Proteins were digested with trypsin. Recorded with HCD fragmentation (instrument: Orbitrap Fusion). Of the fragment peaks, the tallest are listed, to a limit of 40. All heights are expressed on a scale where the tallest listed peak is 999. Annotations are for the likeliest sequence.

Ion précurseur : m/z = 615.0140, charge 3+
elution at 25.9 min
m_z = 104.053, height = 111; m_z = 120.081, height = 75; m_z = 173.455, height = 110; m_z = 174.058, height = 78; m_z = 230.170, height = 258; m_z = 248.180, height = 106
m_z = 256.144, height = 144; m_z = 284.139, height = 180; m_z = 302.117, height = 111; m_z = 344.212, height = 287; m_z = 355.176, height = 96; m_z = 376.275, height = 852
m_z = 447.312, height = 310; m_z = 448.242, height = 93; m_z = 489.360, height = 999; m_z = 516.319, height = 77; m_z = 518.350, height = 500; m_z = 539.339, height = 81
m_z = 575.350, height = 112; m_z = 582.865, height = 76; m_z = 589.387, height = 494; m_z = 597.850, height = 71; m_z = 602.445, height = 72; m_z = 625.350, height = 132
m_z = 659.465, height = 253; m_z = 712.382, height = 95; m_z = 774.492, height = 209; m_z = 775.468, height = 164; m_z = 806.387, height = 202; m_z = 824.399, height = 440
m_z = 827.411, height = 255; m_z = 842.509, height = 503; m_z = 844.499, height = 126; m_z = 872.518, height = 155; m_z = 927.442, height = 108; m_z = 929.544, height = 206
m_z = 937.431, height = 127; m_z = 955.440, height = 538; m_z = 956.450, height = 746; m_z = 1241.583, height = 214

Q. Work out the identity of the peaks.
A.
* 376.275 = y1
* 489.360 = y2
* 602.445 = y3
* 659.465 = y4
* 774.492 = y5
* 344.212 = b1
* 625.350 = b4
* 712.382 = b5
* 827.411 = b6
* 956.450 = b7
* 1241.583 = b10
* 230.170 = cleaved tag

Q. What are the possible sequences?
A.
1. (+229.16)-NPPSSDELDGIIK(+229.16) - secure, 99%

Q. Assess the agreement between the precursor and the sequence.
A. The mass error is +3.3 ppm, as the calculated m/z is 615.0120.

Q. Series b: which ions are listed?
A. b1, b4, b5, b6, b7 and b10.

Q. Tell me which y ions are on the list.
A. y1, y2, y3, y4 and y5.